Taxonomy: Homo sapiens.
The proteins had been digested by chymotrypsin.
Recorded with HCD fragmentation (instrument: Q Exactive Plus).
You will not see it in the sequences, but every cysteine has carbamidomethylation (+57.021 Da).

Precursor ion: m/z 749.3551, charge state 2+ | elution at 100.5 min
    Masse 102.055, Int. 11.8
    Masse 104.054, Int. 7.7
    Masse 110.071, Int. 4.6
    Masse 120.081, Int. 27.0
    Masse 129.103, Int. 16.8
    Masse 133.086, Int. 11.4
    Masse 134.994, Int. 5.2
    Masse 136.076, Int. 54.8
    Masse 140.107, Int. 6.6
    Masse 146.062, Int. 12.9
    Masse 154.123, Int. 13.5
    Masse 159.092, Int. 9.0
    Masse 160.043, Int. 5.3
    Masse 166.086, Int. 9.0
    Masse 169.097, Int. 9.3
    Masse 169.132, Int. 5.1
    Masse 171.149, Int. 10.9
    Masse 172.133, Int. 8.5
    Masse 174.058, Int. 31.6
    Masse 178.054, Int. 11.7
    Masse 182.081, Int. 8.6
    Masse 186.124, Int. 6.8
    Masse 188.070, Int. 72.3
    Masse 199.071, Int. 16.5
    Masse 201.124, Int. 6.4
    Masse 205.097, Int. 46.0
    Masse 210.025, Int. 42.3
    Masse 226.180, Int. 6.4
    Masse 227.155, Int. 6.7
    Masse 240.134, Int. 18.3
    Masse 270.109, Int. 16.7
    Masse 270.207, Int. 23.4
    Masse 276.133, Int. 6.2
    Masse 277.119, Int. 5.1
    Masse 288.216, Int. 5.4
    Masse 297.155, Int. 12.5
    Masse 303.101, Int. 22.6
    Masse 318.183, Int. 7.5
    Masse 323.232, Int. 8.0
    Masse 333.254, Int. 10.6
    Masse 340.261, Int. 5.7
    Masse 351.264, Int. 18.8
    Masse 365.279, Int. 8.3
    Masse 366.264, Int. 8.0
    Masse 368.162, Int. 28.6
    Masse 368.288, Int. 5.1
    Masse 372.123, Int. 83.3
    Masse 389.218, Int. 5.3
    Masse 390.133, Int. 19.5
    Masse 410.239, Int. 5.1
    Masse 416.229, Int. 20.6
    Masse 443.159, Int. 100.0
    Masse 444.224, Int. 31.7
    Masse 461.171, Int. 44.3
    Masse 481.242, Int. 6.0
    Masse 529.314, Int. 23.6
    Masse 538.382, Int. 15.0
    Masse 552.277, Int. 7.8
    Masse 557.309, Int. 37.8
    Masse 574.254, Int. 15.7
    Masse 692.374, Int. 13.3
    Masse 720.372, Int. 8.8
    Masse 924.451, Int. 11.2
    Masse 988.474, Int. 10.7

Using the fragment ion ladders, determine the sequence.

Precursor m/z 749.3551, charge 2+, neutral mass 1496.696 Da.

y series, read from the C-terminus, beginning at water plus a proton (19.018):
y1 205.097: +186.079 = W
y2 368.162: +163.065 = Y
y3 481.242: +113.080 = L/I
Between the last y ion and the whole peptide (MH+): 1016.46 = a gap that this step does not resolve

Here is the b series, read from the N-terminus and starting from a proton (1.007):
b1 174.058: +173.051 = M with the terminal +42.01
b2 303.101: +129.043 = E
b3 390.133: +87.032 = S
b4 461.171: +71.038 = A
b5 574.254: +113.083 = L/I

Between the cleavages of b 574.254 and y 481.242, by the precursor mass: 443.21 = a gap that this step does not resolve

Together the steps give [+42.0106]-MESAL(443.21 Da)LYW, with each open stretch written as its mass. Any L could be I.

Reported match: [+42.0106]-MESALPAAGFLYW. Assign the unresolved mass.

- PAAGF: calculated 443.217, observed 443.21
Total: 1496.701 Da calculated, 1496.696 Da from the precursor.

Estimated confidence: 0.99
Ion assignments: 102.055 -> imm(E), 104.054 -> imm(M), 120.081 -> imm(F), 136.076 -> imm(Y), 146.062 -> a1, 159.092 -> imm(W), 169.097 -> int(PA), 174.058 -> b1, 205.097 -> y1, 240.134 -> int(PAA), 276.133 -> int(AGF), 297.155 -> int(PAAG), 303.101 -> b2, 318.183 -> int(GFL), 368.162 -> y2, 372.123 -> b3-H2O, 389.218 -> int(AGFL), 390.133 -> b3, 443.159 -> b4-H2O, 444.224 -> int(PAAGF), 461.171 -> b4, 481.242 -> y3, 557.309 -> int(PAAGFL), 574.254 -> b5